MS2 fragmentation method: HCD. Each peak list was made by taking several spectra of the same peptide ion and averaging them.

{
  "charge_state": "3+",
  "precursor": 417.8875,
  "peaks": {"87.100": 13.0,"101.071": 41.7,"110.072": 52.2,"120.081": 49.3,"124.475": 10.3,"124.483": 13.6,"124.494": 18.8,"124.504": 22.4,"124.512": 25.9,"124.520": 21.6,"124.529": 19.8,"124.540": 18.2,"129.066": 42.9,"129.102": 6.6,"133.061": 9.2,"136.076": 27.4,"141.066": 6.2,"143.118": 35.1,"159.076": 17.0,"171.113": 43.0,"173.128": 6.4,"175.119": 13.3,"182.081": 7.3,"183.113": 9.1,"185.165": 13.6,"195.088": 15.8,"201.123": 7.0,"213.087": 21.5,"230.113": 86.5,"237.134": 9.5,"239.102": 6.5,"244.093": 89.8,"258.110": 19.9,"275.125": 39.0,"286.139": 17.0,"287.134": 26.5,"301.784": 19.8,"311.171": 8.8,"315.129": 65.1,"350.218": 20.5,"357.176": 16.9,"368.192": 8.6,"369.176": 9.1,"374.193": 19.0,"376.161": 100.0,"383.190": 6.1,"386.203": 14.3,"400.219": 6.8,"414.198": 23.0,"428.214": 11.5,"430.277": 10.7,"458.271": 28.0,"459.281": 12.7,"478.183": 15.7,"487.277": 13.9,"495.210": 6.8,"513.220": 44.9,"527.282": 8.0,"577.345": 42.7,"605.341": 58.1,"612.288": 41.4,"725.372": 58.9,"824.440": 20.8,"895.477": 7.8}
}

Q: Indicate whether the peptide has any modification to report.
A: Nope.

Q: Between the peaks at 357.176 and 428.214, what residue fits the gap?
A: The separation is 71.038, consistent with alanine (A) at residue mass 71.037.

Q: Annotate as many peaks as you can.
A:
- 182.081: y1 +Y
- 239.102: y2 +G
- 376.161: y3 +H
- 513.220: y4 +H
- 612.288: y5 +V
- 725.372: y6 +I
- 824.440: y7 +V
- 895.477: y8 +A
- 171.113: b2 +LG
- 357.176: b4 +AD
- 428.214: b5 +A
- 527.282: b6 +V
- 495.210: y4-H2O
- 143.118: a2
- 400.219: a5
- 244.093: internal GAD
- 258.110: internal ADA
- 286.139: internal DAV
- 315.129: internal GADA
- 350.218: internal IVH
- 374.193: internal VHH
- 487.277: internal IVHH
- 110.072: imm. H
- 136.076: imm. Y

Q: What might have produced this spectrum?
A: {"LGADAVIVHHGY": "99%"}

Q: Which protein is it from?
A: GTP cyclohydrolase 1 type 2 homolog (ybgI, P0AFP6), residues 55 to 66.

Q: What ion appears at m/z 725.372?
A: m/z 725.372 is due to y6, that is, the last 6 residues (IVHHGY), charge 1+.

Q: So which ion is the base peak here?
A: At m/z 376.161 the ion is y3, which denotes the last 3 residues (HGY), charge 1+.